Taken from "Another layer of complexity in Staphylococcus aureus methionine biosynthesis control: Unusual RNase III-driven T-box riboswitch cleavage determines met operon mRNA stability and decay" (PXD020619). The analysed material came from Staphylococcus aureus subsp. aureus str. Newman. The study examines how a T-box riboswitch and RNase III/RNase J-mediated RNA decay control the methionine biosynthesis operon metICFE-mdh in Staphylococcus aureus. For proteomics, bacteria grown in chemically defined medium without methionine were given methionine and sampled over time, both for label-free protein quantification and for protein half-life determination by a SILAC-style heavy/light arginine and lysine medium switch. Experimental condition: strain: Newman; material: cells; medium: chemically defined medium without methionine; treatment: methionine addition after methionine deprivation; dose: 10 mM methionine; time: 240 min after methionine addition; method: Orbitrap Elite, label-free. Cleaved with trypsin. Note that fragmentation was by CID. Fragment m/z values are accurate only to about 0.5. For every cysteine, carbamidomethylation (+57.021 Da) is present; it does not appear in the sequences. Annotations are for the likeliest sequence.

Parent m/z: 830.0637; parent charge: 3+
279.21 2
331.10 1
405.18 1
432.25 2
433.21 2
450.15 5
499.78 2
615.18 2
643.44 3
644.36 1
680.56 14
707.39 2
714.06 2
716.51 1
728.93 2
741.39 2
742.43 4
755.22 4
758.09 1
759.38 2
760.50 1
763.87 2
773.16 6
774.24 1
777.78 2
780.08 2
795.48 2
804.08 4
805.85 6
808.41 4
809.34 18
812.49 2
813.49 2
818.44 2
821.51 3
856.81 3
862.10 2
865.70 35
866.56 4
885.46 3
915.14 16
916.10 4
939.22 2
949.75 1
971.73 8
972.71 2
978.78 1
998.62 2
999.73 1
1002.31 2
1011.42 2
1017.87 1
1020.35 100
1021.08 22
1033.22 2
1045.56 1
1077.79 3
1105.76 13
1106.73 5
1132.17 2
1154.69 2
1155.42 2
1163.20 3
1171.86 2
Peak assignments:
885.46  y(7)
998.62  y(8) +I
1154.69  y(10) +GV
707.39  y(12)++ +CV
773.16  y(13)++ +M
808.41  y(14)++ +A
865.70  y(15)++ +N
915.14  y(16)++ +V
971.73  y(17)++ +L
1020.35  y(18)++ +P
680.56  y(18)+++
1105.76  y(20)++ +GN
450.15  b(4)
1171.86  b(21)++
432.25  b(4)-H2O
742.43  b(7)-NH3
999.73  y(8) 13C
Proposed peptide: YDGNPLVNAMCVGVINHDMIQK 0.99
Modifications: only the fixed ones
Molecular formula: C106H170N30O33S3
Bonds covered: 12 of 21
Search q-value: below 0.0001
Taxon: Staphylococcus aureus
Measured neutral mass: 2487.169 Da